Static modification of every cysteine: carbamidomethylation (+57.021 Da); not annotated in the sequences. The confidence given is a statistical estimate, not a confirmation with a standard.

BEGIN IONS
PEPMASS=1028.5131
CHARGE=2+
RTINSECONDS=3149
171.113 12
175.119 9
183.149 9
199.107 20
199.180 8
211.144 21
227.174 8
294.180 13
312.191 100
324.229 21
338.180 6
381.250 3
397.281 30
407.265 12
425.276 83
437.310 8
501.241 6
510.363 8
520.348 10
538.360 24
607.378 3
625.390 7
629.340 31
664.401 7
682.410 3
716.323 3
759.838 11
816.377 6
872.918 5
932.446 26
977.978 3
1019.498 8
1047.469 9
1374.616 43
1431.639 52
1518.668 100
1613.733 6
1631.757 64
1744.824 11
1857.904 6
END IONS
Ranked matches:
1) TPLIISGPTEDSTDKYYR (prob. 99%)
Modified residues: none; Formula: C91H142N22O32; Precursor error: -2.1 ppm; Intensity explained: 100%; Bonds covered: 13 of 17; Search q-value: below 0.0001; Source protein: Protein translocase subunit SecA (secA, Q1D1H8); Position in protein: 221-238; Organism: Myxococcus xanthus; Observed mass: 2055.012 Da
Fragment annotation:
| m/z | ion |
|---|---|
| 175.119 | y1 |
| 338.180 | y2 |
| 501.241 | y3 |
| 629.340 | y4 |
| 932.446 | y7 |
| 1047.469 | y8 |
| 1374.616 | y11 |
| 1431.639 | y12 |
| 716.323 | y12 2+ |
| 1518.668 | y13 |
| 759.838 | y13 2+ |
| 1631.757 | y14 |
| 816.377 | y14 2+ |
| 1744.824 | y15 |
| 872.918 | y15 2+ |
| 1857.904 | y16 |
| 977.978 | y17 2+ |
| 199.107 | b2 |
| 312.191 | b3 |
| 425.276 | b4 |
| 538.360 | b5 |
| 625.390 | b6 |
| 682.410 | b7 |
| 1613.733 | y14-H2O |
| 294.180 | b3-H2O |
| 407.265 | b4-H2O |
| 520.348 | b5-H2O |
| 607.378 | b6-H2O |
| 664.401 | b7-H2O |
| 171.113 | a2 |
| 397.281 | a4 |
| 510.363 | a5 |
| 1019.498 | precursor-H2O 2+ |
| 183.149 | PL-CO internal |
| 199.180 | LI-CO internal |
| 211.144 | PL internal |
| 227.174 | LI internal |
| 324.229 | PLI internal |
| 437.310 | PLII internal |

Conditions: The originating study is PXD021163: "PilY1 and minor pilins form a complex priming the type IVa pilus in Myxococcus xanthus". Taxonomy: Myxococcus xanthus DK 1622. Conditions of this sample: strain: DK1622 derivative. Protease: trypsin. Measured on Q Exactive.